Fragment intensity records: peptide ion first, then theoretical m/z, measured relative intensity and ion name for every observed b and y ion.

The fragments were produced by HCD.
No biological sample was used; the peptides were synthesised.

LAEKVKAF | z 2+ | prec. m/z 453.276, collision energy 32
166.0863 100 y1
185.1284 82 b2
237.1234 25 y2
365.2183 54 y3
370.7369 10 b7(2+)
396.7343 75 y7(2+)
464.2867 38 y4
541.3344 32 b5
592.3817 45 y5
721.4243 53 y6
740.4665 10 b7
792.4614 61 y7

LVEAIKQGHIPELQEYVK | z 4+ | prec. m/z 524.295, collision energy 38
147.1128 70 y1
205.1259 2 y3(2+)
213.1598 62 b2
246.1812 37 y2
342.2024 19 b3
390.2185 3 y6(2+)
409.2445 39 y3
413.2395 26 b4
439.2505 5 b12(3+)
488.7823 25 b9(2+)
503.2662 51 y8(2+)
526.3235 4 b5
538.2871 48 y4
545.3244 6 b10(2+)
658.3721 15 b12(2+)
666.3457 32 y5
720.8777 2 y12(2+)
779.4298 45 y6
782.4771 3 b7
784.9252 4 y13(2+)
839.4985 4 b8
841.4672 3 y14(2+)
843.4647 2 b15(2+)
876.9858 4 y15(2+)
908.4724 27 y7
941.5071 2 y16(2+)
974.5306 6 b17(2+)
976.5574 28 b9
1005.5251 100 y8
1089.6415 17 b10
1118.6093 6 y9
1312.6896 2 y11

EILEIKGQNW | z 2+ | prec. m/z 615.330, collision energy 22
205.0972 41 y1
243.1339 78 b2
319.1401 22 y2
356.2180 17 b3
485.2606 24 b4
494.2665 39 y8(2+)
504.2201 9 y4
513.2849 7 b9(2+)
550.8086 4 y9(2+)
632.3151 57 y5
726.4396 2 b6
745.3992 57 y6
783.4611 2 b7
874.4418 57 y7
911.5197 11 b8
987.5258 100 y8
1025.5626 30 b9

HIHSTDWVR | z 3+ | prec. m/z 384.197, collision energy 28
175.1190 33 y1
194.6082 54 b3(2+)
230.6370 3 y3(2+)
238.1242 26 b4(2+)
251.1503 35 b2
274.1874 39 y2
288.6481 5 b5(2+)
338.6743 3 y5(2+)
346.1616 26 b6(2+)
388.2092 29 b3
439.2012 1 b7(2+)
450.7198 9 y7(2+)
460.2667 100 y3
475.2412 4 b4
507.2618 4 y8(2+)
575.2936 100 y4
576.2889 29 b5
676.3413 37 y5
691.3158 10 b6
763.3734 22 y6

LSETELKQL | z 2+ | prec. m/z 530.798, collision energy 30
132.1019 54 y1
201.1234 100 b2
260.1605 36 y2
330.1660 9 b3
366.2185 5 y6(2+)
388.2554 61 y3
401.2213 3 b7(2+)
430.7398 2 y7(2+)
431.2137 9 b4
465.2505 27 b8(2+)
474.2558 10 y8(2+)
501.3395 39 y4
560.2562 26 b5
630.3821 30 y5
673.3403 12 b6
731.4298 70 y6
801.4352 18 b7
860.4724 59 y7
929.4938 40 b8
947.5044 89 y8

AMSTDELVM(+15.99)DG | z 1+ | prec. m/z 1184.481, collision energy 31
203.0849 15 b2
290.1169 16 b3
338.1017 100 y3
437.1701 46 y4
506.1915 23 b5
550.2542 10 y5
635.2341 41 b6
748.3182 55 b7
847.3866 19 b8